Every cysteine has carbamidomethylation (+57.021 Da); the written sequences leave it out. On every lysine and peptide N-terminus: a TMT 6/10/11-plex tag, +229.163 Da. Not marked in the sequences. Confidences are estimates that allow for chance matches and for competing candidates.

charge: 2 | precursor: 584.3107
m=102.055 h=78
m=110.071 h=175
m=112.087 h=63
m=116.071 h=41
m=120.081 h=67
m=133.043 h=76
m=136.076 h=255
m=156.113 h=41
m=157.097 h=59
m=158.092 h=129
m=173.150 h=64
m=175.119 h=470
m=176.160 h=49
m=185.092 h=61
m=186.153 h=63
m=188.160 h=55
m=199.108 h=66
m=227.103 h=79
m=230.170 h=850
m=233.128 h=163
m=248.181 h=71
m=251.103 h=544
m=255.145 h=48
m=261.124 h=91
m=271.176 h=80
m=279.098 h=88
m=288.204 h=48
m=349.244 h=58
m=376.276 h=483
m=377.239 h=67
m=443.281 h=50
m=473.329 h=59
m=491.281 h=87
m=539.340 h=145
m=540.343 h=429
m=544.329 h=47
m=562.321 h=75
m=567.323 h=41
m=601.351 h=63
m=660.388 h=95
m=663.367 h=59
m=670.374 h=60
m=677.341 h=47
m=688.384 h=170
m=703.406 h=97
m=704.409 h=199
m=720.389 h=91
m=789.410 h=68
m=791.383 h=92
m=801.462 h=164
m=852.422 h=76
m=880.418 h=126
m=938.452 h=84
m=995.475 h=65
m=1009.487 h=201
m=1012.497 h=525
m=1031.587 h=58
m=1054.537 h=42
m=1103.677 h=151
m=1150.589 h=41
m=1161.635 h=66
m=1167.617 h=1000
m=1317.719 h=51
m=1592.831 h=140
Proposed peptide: FNATGCLR
Conf.: 99%
Calculated monoisotopic mass: 1166.6069 Da; Precursor mass error: -0.1 ppm; Bonds covered: 7 of 7; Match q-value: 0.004; Protein: Plakophilin-1 (PKP1, Q13835); Location: 404-411; Organism: Homo sapiens; Specificity: one end was not made by the enzyme
Interpreted peaks:
  175.12 y1
  288.20 y2
  677.34 y6
  791.38 y7
  377.24 b1
  491.28 b2
  562.32 b3
  663.37 b4
  720.39 b5
  880.42 b6
  158.09 y1-NH3
  271.18 y2-NH3
  349.24 a1
  852.42 a6
  1167.62 parent
  112.09 immonium R-NH3
  120.08 immonium F
  133.04 immonium C(cam)
  230.17 whole tag

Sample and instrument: This sample is of Homo sapiens origin. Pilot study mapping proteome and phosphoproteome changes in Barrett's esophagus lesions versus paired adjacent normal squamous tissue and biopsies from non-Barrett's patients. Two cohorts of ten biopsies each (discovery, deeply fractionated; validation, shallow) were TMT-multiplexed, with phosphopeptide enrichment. Experimental condition: material: esophageal biopsy; multiplexed: Barrett's esophagus, paired adjacent normal and non-Barrett's control biopsies. Digestion was done with trypsin. Run on Q Exactive HF-X. Charge deconvolution was applied to those fragments whose charge was readable.